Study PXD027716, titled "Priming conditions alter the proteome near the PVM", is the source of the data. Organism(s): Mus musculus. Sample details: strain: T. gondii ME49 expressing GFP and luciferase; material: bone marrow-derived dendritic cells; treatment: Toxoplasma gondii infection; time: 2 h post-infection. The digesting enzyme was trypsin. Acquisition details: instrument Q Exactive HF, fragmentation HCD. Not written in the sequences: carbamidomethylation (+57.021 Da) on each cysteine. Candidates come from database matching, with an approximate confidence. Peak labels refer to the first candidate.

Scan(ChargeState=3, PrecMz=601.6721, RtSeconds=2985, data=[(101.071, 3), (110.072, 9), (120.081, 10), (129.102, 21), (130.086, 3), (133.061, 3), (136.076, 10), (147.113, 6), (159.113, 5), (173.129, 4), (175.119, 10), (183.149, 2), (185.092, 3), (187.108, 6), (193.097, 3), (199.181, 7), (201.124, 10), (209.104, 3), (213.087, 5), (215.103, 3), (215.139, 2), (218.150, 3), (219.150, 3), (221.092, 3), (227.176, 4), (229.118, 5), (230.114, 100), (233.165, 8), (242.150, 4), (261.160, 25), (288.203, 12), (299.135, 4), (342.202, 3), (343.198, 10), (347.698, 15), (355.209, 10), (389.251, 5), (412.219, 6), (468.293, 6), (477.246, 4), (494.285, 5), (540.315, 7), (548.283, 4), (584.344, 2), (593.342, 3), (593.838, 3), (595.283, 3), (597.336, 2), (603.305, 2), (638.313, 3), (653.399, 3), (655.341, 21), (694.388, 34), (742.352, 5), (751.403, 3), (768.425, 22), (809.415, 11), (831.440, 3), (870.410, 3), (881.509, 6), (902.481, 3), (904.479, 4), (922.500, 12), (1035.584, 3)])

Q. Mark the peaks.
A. 147.113 y1 +K, 218.150 y2 +A, 355.209 y3 +H, 468.293 y4 +L, 597.336 y5 +E, 694.388 y6 +P, 347.698 y6++, 809.415 y7 +D, 922.500 y8 +L, 1035.584 y9 +L, 229.118 b2 +DL, 655.341 b6, 768.425 b7 +I, 881.509 b8 +L, 129.102 y1-H2O, 130.086 y1-NH3, 638.313 b6-NH3, 751.403 b7-NH3, 201.124 a2, 299.135 internal PSN, 342.202 internal LLD, 412.219 internal PSNI, 477.246 internal PELH, 548.283 internal PELHA, 110.072 imm. H

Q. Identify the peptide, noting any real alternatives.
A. DLKPSNILLDPELHAK - 99%